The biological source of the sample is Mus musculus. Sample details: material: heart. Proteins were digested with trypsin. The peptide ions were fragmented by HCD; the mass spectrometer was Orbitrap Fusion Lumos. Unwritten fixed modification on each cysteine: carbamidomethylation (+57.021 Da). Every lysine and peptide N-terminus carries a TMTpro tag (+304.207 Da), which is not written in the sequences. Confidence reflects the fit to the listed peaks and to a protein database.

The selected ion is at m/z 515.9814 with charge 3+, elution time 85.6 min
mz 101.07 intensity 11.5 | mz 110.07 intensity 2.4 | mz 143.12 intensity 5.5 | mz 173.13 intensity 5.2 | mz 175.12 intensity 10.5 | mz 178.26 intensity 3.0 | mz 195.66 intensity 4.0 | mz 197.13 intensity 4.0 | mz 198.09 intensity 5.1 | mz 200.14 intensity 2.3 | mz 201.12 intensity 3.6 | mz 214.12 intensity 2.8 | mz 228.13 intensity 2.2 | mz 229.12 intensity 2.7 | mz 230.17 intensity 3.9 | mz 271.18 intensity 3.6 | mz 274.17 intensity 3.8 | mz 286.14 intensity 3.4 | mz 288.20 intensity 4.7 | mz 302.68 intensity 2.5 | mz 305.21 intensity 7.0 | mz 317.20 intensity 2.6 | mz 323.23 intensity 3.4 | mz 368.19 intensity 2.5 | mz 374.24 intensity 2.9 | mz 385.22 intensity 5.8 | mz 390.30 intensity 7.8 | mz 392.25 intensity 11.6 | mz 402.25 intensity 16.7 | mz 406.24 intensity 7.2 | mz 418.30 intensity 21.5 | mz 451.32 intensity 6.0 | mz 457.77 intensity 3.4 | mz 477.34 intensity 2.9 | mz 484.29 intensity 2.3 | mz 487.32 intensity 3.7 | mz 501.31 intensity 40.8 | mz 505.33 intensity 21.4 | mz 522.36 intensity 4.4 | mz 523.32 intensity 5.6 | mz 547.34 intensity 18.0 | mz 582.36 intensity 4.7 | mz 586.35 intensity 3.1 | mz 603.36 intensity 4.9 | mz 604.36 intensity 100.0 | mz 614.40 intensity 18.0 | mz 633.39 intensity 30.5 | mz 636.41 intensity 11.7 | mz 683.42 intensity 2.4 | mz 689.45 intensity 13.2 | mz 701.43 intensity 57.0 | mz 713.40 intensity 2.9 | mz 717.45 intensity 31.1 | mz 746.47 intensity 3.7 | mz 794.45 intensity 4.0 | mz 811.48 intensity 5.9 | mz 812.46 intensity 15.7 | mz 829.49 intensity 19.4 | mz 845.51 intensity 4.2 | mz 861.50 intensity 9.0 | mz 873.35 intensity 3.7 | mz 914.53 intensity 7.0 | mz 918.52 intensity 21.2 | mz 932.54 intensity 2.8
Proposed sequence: IEGLQSLVNLR
Probability correct: 0.99
Modifications: only the fixed ones; Chemical formula: C62[13C]7H121N17[15N]2O20; Error: +0.8 ppm; Bonds covered: 10 of 10; Protein's organism: Mus musculus
Labelled peaks:
175.12,y1 +R
288.20,y2 +L
402.25,y3 +N
501.31,y4 +V
614.40,y5 +L
701.43,y6 +S
829.49,y7 +Q
418.30,b1 +I
547.34,b2 +E
604.36,b3 +G
717.45,b4 +L
845.51,b5 +Q
932.54,b6 +S
271.18,y2-NH3
385.22,y3-NH3
484.29,y4-NH3
683.42,y6-H2O
811.48,y7-H2O
812.46,y7-NH3
406.24,y7-H2O++
586.35,b3-H2O
914.53,b6-H2O
390.30,a1
689.45,a4
173.13,int SL-CO
200.14,int NL-CO
201.12,int SL
214.12,int VN
228.13,int NL
101.07,immonium Q
305.21,cleaved tag